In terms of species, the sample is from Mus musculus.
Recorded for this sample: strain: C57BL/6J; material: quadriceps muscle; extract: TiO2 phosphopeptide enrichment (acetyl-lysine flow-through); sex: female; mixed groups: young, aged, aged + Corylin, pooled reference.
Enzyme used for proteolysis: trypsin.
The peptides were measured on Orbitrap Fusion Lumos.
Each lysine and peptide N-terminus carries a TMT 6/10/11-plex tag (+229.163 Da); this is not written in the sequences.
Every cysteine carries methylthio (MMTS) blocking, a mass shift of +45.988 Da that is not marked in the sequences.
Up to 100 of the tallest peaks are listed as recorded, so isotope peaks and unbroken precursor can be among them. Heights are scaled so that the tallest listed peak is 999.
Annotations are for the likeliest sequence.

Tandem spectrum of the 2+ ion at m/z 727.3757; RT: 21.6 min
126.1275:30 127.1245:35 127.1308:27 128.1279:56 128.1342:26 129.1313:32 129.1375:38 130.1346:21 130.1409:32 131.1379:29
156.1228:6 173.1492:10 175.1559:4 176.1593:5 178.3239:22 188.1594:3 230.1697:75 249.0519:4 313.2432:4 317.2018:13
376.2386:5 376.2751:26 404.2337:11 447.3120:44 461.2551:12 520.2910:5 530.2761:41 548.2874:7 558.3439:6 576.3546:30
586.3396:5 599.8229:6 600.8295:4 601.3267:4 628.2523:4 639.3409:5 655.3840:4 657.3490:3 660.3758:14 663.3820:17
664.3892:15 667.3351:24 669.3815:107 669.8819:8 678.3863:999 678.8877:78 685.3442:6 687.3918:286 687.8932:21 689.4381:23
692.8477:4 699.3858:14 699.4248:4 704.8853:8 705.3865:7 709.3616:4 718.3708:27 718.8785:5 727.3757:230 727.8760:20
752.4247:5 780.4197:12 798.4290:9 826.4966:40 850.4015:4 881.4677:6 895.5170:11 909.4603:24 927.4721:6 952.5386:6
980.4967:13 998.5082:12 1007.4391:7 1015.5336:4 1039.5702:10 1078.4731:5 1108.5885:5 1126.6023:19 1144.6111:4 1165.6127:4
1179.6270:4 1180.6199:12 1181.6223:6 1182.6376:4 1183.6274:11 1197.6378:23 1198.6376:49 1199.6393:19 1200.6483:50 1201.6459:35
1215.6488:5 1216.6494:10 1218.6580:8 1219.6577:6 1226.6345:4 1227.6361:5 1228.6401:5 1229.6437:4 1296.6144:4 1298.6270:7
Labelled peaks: y1 +K at 376.2751 | y2 +A at 447.3120 | y3 +E at 576.3546 | y4 +L at 689.4381 | y5 +H at 826.4966 | b1 +S at 317.2018 | b2 +S at 404.2337 | b3 +G at 461.2551 | b4 +S[+79.9663] at 628.2523 | b7 +HLE at 1007.4391 | b8 +A at 1078.4731 | y3-H2O at 558.3439 | y6-H3PO4 at 895.5170 | y7-H3PO4 at 952.5386 | y8-H3PO4 at 1039.5702 | y8-H3PO4++ at 520.2910 | b4-H3PO4 at 530.2761 | b5-H3PO4 at 667.3351 | b6-H3PO4 at 780.4197 | b7-H3PO4 at 909.4603 | b8-H3PO4 at 980.4967 | a2 at 376.2386 | parent-H3PO4++ at 678.3863 | parent-H2O++ at 718.3708 | parent++ at 727.3757 | intact tag at 230.1697 | reporter at 126.1275 | reporter at 127.1245 | reporter at 127.1308 | reporter at 128.1279 | reporter at 128.1342 | reporter at 129.1313 | reporter at 129.1375 | reporter at 130.1346 | reporter at 130.1409 | reporter at 131.1379 | parent-H3PO4++ isotope at 678.8877 | parent-H2O++ isotope at 718.8785 | parent++ isotope at 727.8760
Putative peptide: SSGS[+79.9663]HLEAK (99%)
Calculated monoisotopic mass: 1452.7380 Da | Precursor error: -0.8 ppm | Explained intensity: 69% | From protein: Voltage-gated monoatomic cation channel TMEM109 (Tmem109, Q3UBX0) | Protein positions: 207-215 | Observed mass: 1452.737 Da | Residues the ladder does not order: none